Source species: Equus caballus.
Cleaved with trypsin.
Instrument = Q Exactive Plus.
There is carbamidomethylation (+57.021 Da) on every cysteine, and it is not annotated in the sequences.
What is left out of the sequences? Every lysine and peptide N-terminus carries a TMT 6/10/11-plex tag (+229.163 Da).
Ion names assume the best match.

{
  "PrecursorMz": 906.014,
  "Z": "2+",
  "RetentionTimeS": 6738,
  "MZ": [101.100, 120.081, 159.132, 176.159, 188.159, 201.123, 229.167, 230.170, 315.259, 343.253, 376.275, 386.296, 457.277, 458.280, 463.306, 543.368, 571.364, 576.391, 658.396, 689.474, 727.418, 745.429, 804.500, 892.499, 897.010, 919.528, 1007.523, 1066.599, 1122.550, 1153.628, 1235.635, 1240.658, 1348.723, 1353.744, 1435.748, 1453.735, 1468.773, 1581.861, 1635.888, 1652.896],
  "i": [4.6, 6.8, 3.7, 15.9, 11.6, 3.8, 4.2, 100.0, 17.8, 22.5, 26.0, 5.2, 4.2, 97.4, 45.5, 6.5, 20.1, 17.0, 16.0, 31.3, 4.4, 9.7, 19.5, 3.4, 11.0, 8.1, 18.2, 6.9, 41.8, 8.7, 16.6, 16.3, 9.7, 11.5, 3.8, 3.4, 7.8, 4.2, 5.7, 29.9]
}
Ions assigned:
imm. F: 120.081
internal IS: 201.123
tag ion: 230.170
a1: 315.259
b1: 343.253
y1: 376.275
b2: 458.280
y2: 463.306
a3: 543.368
b3: 571.364
y3: 576.391
b4: 658.396
y4: 689.474
b5-H2O: 727.418
b5: 745.429
y5: 804.500
b6: 892.499
p-H2O^2+: 897.010
y6: 919.528
b7: 1007.523
y7: 1066.599
b8: 1122.550
y8: 1153.628
b9: 1235.635
y9: 1240.658
b10: 1348.723
y10: 1353.744
b11: 1435.748
y11: 1468.773
Top candidate: LDISSFDDLISK
Conf.: confident
Other contenders: nothing close
Theoretical neutral mass: 1810.0130 Da | Termini: one end was not made by the enzyme | Order not shown by the fragments: none